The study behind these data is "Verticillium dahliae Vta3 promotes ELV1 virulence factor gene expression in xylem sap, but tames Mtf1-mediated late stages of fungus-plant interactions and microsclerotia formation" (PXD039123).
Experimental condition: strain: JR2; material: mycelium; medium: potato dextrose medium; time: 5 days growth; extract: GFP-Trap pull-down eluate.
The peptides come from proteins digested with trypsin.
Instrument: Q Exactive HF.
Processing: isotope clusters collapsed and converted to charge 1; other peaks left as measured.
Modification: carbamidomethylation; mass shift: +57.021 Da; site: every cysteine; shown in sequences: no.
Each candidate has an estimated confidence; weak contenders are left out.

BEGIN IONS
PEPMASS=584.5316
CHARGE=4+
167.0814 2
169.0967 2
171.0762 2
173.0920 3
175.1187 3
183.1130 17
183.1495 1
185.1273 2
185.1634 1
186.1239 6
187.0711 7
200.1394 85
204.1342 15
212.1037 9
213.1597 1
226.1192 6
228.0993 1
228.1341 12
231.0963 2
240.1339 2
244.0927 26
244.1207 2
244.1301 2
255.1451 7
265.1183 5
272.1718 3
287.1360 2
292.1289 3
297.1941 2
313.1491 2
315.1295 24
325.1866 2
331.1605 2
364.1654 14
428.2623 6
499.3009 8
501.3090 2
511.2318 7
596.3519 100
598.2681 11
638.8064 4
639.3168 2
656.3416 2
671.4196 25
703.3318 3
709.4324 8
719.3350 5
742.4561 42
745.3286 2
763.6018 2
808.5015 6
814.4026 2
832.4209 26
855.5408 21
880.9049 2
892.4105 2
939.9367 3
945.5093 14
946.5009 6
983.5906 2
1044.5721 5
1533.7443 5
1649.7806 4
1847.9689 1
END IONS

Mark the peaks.
204.13 y(2), 364.17 y(3), 511.23 y(4), 598.27 y(5), 745.33 y(6), 892.41 y(7), 638.81 y(10)(2+), 703.33 y(11)(2+), 1533.74 y(12), 939.94 y(15)(2+), 228.13 b(2), 186.12 y(2)-18, 880.90 y(14)-17(2+), 200.14 a(2), 331.16 int(ASAT)

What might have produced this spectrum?
NIASATEDKEIRDFFSFCGK
Confidence: 99%

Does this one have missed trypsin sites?
2 skipped, after K9 and R12.

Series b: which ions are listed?
b2.